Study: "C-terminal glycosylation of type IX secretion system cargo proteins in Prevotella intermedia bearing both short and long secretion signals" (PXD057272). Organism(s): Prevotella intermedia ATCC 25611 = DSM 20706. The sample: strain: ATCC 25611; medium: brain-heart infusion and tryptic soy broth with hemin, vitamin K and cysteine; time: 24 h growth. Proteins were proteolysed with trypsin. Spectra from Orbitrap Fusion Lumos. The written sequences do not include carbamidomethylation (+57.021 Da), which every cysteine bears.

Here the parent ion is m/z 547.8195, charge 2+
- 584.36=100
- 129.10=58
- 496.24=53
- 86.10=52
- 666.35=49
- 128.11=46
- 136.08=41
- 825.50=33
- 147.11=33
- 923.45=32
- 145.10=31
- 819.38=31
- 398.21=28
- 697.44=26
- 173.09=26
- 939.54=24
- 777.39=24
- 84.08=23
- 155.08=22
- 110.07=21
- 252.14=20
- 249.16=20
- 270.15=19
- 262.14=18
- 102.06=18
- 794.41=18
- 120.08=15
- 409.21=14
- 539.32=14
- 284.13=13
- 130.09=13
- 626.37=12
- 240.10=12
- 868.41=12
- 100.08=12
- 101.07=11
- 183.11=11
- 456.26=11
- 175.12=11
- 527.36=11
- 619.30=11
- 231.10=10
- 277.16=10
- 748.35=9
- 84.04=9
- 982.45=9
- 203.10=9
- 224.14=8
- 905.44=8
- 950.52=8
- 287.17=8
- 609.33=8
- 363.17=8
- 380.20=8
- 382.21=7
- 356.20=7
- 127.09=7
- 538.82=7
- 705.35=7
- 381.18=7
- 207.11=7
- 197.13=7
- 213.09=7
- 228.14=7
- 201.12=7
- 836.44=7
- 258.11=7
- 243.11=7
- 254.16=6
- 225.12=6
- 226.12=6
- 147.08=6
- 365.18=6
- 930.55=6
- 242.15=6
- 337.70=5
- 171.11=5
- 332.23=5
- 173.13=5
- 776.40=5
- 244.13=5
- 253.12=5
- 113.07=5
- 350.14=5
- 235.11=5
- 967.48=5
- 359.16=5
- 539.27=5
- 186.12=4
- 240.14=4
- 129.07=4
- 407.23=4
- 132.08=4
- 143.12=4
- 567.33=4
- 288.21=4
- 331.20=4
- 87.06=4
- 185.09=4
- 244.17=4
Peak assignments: 84.04 = Q-NH3 immonium; 84.08 = K-NH3 immonium; 86.10 = L/I immonium; 87.06 = N immonium; 101.07 = Q immonium; 128.11 = a1; 129.10 = y1-H2O; 130.09 = y1-NH3; 147.11 = y1; 242.15 = a2; 252.14 = b2-H2O; 253.12 = b2-NH3; 270.15 = b2; 331.20 = y3; 356.20 = internal NQI; 380.20 = b3-H2O; 381.18 = b3-NH3; 398.21 = b3; 538.82 = precursor-H2O(2+); 539.32 = precursor-NH3(2+); 567.33 = y5-NH3; 584.36 = y5; 697.44 = y6; 825.50 = y7; 939.54 = y8
Top hit: [Acetyl]-INQIPRPSK - likely